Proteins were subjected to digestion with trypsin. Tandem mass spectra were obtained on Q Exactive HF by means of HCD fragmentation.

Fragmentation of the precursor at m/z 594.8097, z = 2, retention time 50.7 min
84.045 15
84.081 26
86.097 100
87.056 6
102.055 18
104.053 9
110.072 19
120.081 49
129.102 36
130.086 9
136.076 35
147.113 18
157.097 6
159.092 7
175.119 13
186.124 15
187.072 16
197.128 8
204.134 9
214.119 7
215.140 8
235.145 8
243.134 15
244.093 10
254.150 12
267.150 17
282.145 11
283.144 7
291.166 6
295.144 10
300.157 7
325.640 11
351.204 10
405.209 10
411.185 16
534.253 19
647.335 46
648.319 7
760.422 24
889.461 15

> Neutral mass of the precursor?
1187.605 Da, calculated as (m/z − 1.00728) × 2.

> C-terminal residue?
Lysine, K.

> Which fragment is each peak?
immonium E-18: 84.045
immonium K-17: 84.081
immonium L/I: 86.097
immonium N: 87.056
a1: 102.055
y1-18: 129.102
y1-17: 130.086
y1: 147.113
y2-18: 186.124
b2: 187.072
y2: 204.134
LE-28 internal: 215.140
LE internal: 243.134
EN internal: 244.093
b3-18: 282.145
y3: 291.166
b3: 300.157
y4: 405.209
b4-18: 411.185
y5: 534.253
y6: 647.335
y7: 760.422
y8: 889.461

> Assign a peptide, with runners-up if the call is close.
EGLEILENSGK [99%]